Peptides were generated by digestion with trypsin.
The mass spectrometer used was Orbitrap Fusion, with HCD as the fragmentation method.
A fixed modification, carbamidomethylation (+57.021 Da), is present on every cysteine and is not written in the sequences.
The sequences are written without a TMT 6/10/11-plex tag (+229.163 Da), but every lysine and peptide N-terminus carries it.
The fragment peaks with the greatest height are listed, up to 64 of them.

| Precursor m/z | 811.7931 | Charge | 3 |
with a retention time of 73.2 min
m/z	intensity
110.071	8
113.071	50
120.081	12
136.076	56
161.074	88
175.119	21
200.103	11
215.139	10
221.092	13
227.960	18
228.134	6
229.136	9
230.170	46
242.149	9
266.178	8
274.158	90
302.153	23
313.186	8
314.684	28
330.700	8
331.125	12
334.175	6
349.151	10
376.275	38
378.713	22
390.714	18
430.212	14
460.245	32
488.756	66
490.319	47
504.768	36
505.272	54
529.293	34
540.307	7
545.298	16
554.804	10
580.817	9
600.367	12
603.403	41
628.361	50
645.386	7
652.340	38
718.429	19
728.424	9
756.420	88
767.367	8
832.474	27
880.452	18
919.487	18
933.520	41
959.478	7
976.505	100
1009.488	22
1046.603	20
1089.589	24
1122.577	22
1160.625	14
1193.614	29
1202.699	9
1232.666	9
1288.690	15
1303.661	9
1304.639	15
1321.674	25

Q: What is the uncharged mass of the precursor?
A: 2432.357 Da = 3 × (m/z − 1.00728).

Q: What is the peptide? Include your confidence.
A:
* ANNVQYGLAAGVITNDINK (confidence 90%)

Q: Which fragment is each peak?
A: y1+ = 376.275, y2+ = 490.319, y3+ = 603.403, y4+ = 718.429, y5+ = 832.474, y6+ = 933.520, y7+ = 1046.603, y9+ = 1202.699, b3+ = 529.293, b4+ = 628.361, b5+ = 756.420, b6+ = 919.487, b7+ = 976.505, b8+ = 1089.589, b9+ = 1160.625, b11+ = 1288.690, b7-NH3+ = 959.478, a4+ = 600.367, a5+ = 728.424, internal AAG = 200.103, internal AGV = 228.134, internal GLA = 242.149, internal GLAA = 313.186, internal TND = 331.125, internal YGL = 334.175, internal QYG = 349.151, imm(Y) = 136.076, whole tag = 230.170

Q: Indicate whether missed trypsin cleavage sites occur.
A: None were missed.

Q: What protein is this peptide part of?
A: Uncharacterized protein, isoform B (CT19744, A0A0B4K6I6), residues 432 to 450 (shared; other genes: 2).

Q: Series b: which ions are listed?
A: b3, b4, b5, b6, b7, b8, b9 and b11.